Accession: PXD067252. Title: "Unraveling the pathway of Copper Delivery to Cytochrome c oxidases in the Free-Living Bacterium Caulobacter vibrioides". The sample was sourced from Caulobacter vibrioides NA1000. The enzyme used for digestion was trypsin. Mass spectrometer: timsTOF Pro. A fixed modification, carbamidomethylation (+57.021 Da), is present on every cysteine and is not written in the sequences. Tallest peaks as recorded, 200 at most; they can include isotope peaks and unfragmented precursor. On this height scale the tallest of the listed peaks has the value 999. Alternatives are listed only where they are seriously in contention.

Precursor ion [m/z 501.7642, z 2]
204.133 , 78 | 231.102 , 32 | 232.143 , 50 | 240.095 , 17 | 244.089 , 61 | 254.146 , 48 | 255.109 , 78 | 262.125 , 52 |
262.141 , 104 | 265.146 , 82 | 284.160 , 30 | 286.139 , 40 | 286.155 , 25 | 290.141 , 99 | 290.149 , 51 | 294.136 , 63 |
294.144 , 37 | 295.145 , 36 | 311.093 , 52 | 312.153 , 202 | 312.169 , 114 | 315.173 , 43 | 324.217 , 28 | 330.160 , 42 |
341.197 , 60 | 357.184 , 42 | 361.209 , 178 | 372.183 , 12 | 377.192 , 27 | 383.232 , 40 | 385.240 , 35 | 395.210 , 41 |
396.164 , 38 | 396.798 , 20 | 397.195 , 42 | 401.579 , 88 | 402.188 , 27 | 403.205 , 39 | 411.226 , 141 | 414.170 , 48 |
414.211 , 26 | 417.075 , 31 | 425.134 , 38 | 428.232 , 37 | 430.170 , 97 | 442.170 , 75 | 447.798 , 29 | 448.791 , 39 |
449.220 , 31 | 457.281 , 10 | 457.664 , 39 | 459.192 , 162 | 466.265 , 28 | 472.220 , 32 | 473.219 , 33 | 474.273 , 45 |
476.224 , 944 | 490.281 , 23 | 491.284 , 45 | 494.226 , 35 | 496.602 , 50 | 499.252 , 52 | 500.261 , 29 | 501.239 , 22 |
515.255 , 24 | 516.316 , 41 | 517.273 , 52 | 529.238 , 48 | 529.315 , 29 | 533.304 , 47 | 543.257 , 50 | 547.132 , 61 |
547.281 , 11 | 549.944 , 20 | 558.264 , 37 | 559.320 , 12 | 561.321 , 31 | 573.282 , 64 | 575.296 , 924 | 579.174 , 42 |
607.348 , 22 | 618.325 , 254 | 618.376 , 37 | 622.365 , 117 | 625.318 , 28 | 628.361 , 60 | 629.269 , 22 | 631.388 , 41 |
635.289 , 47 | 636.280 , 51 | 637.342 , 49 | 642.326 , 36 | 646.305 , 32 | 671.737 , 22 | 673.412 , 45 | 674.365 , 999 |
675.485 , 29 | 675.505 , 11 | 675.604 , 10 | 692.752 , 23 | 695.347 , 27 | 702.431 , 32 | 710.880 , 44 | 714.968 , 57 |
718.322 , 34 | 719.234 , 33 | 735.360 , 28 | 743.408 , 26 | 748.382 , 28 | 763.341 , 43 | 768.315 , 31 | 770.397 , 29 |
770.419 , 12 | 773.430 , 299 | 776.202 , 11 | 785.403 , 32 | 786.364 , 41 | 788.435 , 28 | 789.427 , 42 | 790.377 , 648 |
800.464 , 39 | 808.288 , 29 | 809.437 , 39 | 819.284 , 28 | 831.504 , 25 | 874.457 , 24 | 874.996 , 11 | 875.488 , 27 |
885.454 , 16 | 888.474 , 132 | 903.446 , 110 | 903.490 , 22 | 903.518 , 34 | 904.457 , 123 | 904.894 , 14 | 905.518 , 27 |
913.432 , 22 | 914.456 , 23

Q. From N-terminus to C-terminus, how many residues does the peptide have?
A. 9 residues long.

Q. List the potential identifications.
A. VLGDAWVDK, confident, 98%

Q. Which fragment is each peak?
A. y2 +DK (262.141) | y3 +V (361.209) | y5 +AW (618.325) | y7 +GD (790.377) | b6 (642.326) | y4-H2O^2+ (265.146) | y8-H2O (885.454)
Probable co-eluting peptide: ETVVVWDR (2+, m/z 502.26): y2 (290.149) | y3 (476.224) | y4 (575.296) | y5 (674.365) | y6 (773.430)